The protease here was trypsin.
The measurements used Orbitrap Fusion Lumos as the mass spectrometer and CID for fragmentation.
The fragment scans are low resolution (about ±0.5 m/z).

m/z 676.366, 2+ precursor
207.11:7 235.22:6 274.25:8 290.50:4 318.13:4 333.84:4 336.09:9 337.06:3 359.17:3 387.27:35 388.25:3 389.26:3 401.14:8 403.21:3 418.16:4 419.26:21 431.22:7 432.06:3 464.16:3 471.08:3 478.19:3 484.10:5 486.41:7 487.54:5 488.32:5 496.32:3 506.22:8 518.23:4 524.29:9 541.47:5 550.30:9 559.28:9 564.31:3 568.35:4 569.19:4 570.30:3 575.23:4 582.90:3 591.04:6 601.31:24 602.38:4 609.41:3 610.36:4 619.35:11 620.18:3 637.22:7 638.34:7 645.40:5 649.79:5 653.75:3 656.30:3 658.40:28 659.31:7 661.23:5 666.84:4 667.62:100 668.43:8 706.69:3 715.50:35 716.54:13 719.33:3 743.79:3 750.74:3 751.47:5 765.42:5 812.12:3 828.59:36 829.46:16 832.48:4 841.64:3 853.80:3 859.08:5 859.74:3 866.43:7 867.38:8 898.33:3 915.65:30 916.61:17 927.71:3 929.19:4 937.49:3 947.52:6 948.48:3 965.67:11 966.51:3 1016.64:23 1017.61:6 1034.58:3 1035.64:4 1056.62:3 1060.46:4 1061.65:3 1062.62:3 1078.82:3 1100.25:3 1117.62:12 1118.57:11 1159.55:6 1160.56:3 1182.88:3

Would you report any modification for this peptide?
The answer is no.

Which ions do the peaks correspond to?
207.11 a2
235.22 b2
274.25 y2
318.13 b3-H2O
336.09 b3
387.27 y3
388.25 y3 iso1
419.26 b4-H2O
486.41 y4
496.32 a5
506.22 b5-H2O
524.29 b5
550.30 y10-H2O++
559.28 y10++
601.31 y5
602.38 y5 iso1
619.35 b6-H2O
620.18 b6-H2O iso1
667.62 precursor-H2O++
715.50 y6
716.54 y6 iso1
751.47 b7
828.59 y7
829.46 y7 iso1
866.43 b8
915.65 y8
916.61 y8 iso1
947.52 b9-H2O
965.67 b9
966.51 b9 iso1
1016.64 y9
1017.61 y9 iso1
1117.62 y10
1118.57 y10 iso1

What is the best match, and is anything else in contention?
* YATTSINDVLVR (confident, 99%)

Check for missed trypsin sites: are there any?
None.

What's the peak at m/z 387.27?
The ion y3 accounts for m/z 387.27: the last 3 residues (LVR), charge 1+.